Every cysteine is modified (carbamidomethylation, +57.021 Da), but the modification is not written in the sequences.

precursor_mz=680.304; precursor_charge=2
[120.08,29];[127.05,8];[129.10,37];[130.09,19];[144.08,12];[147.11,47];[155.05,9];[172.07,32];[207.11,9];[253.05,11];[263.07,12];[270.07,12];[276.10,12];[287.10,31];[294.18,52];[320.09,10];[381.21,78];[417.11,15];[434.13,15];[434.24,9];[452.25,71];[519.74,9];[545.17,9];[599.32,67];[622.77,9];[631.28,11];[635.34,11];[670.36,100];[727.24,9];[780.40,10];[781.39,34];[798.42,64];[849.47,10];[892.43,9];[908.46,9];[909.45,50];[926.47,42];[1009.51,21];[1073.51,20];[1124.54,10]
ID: NGDM(ox)QQAFASFK (confident, 99%)
Molecular formula: C58H86N16O20S
Theoretical neutral mass: 1358.5925 Da
Cleavages seen: 10 of 11
Measured neutral mass: 1358.593 Da
Fragment annotation:
[120.08,29] <imm. F>;[127.05,8] <unknown>;[129.10,37] <y1-H2O>;[130.09,19] <y1-NH3>;[144.08,12] <a2>;[147.11,47] <y1>;[155.05,9] <b2-NH3>;[172.07,32] <b2>;[207.11,9] <unknown>;[253.05,11] <unknown>;[263.07,12] <internal DM(ox)>;[270.07,12] <b3-NH3>;[276.10,12] <internal M(ox)Q>;[287.10,31] <b3>;[294.18,52] <y2>;[320.09,10] <internal GDM(ox)>;[381.21,78] <y3>;[417.11,15] <b4-NH3>;[434.13,15] <b4>;[434.24,9] <y4-H2O>;[452.25,71] <y4>;[519.74,9] <unknown>;[545.17,9] <b5-NH3>;[599.32,67] <y5>;[622.77,9] <unknown>;[631.28,11] <unknown>;[635.34,11] <unknown>;[670.36,100] <y6>;[727.24,9] <unknown>;[780.40,10] <y7-H2O>;[781.39,34] <y7-NH3>;[798.42,64] <y7>;[849.47,10] <unknown>;[892.43,9] <unknown>;[908.46,9] <y8-H2O>;[909.45,50] <y8-NH3>;[926.47,42] <y8>;[1009.51,21] <y9-CH4SO>;[1073.51,20] <y9>;[1124.54,10] <y10-CH4SO>

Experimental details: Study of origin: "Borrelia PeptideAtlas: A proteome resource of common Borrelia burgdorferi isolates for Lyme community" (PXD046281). The specimen is from Borreliella burgdorferi. Sample conditions: run type: fraction series; strain: B31-5A4; extract: total proteome, high pH reversed-phase fractionation; fraction: fraction 2.